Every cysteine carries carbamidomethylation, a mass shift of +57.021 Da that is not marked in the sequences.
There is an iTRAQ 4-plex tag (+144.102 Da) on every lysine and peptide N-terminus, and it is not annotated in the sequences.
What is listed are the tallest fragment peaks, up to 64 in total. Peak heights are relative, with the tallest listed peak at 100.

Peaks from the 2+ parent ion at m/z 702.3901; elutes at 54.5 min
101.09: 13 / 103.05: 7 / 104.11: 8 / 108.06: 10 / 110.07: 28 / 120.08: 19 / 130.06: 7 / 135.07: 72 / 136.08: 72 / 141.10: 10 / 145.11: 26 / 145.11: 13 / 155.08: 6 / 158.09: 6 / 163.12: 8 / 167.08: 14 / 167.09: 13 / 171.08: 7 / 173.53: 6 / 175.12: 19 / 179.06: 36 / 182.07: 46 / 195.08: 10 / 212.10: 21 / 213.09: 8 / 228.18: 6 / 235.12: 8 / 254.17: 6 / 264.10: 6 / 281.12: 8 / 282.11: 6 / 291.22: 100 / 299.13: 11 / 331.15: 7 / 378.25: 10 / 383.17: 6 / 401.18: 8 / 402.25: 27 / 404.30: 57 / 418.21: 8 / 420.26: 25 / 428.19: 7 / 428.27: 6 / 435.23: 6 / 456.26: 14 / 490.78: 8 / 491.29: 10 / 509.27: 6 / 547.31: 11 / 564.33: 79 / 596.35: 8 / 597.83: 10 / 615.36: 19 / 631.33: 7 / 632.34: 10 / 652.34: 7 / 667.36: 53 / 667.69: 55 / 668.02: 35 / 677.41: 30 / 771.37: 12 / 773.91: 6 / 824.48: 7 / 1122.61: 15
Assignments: 291.22 [y_1], 404.30 [y_2], 564.33 [y_3], 677.41 [y_4], 824.48 [y_5], 456.26 [y_6++], 1122.61 [y_8], 547.31 [y_3-NH3], 254.17 [a_1], 281.12 [int(PNS-H2O)], 299.13 [int(PNS)], 110.07 [imm H], 120.08 [imm F], 145.11 [cleaved tag]
Suggested sequence: HPNSFICLK
P(correct): 99%
Theoretical neutral mass: 1402.7635 Da; Mass error: +1.5 ppm; Share of listed intensity explained: 34%; Taxon: Homo sapiens; Stretches of unproven order: P2-N3

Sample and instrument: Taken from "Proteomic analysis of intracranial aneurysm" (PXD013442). The biological source of the sample is Homo sapiens. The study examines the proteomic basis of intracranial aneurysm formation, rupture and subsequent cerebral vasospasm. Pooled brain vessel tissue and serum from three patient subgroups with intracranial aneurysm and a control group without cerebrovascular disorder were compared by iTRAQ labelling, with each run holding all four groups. Protein cleavage by trypsin. The measurements used LTQ Orbitrap as the mass spectrometer and HCD for fragmentation.